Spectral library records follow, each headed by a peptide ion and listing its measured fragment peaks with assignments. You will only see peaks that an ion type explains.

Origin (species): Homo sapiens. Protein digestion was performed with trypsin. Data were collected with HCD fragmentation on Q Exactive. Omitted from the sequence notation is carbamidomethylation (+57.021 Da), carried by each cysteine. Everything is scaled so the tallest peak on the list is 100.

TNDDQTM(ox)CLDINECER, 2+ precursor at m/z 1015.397
<peaks>
175.119;26 y1
188.103;4 a2
216.098;28 b2
230.078;4 internal-ND
304.162;12 y2
313.114;4 b3-H2O
314.098;4 b3-NH3
331.125;18 b3
429.128;10 b4-NH3
446.149;23 b4
464.191;43 y3
473.166;3 internal-NDDQ
556.201;10 b5-H2O
557.189;12 b5-NH3
574.214;13 b5
593.236;29 y4
657.251;10 b6-H2O
658.237;5 b6-NH3
675.265;12 b6
707.278;100 y5
783.820;10 y12-H2O++
820.363;68 y6
918.361;5 y7-NH3
935.390;97 y7
1048.477;36 y8
1190.505;4 y9-H2O
1191.478;4 y9-NH3
1208.505;79 y9
1291.542;34 y10-CH4SO
1355.541;31 y10
1439.572;3 y11-NH3
1456.580;34 y11
1520.640;9 y12-CH4SO
</peaks>
Confidence in the match: very high, 99%